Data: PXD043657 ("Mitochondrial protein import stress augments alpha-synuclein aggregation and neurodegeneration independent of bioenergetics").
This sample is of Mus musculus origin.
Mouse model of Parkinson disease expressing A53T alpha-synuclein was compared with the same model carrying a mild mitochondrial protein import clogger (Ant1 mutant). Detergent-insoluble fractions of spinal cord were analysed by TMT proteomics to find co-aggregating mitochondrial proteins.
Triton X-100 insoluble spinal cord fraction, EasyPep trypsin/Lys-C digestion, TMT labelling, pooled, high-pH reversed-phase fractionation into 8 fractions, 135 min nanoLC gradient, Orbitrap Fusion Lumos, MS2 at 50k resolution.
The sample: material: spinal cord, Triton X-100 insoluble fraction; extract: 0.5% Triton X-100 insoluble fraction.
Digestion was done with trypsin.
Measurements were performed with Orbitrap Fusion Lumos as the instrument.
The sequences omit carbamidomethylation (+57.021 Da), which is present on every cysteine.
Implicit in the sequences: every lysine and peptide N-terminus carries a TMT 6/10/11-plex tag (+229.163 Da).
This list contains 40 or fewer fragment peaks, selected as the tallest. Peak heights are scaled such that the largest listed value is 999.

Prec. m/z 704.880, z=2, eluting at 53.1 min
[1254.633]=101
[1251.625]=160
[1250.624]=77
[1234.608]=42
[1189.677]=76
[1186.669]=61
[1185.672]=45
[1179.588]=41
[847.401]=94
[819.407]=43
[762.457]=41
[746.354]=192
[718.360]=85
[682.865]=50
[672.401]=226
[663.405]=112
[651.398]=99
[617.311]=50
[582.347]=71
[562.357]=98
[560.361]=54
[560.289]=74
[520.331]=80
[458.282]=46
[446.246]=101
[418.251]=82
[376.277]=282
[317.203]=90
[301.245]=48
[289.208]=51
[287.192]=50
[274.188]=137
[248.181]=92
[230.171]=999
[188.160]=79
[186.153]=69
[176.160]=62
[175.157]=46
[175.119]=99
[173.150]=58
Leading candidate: SENGETWK (0.99)
Chemical formula: C56[13C]8H99N13[15N]2O20 | Calculated monoisotopic mass: 1407.7400 Da | Cleavages seen: 7 of 7 | Source protein: Ankyrin-3 (Ank3, G5E8K5) | Position in protein: 1083-1090 | Protein's organism: Mus musculus | Precursor neutral mass: 1407.745 Da | Order not shown by the fragments: none
Assigned peaks:
mz,ion
230.171,intact tag
289.208,a1
317.203,b1
376.277,y1
418.251,a2
446.246,b2
560.289,b3
562.357,y2
617.311,b4
663.405,y3
718.360,a5
746.354,b5
819.407,a6
847.401,b6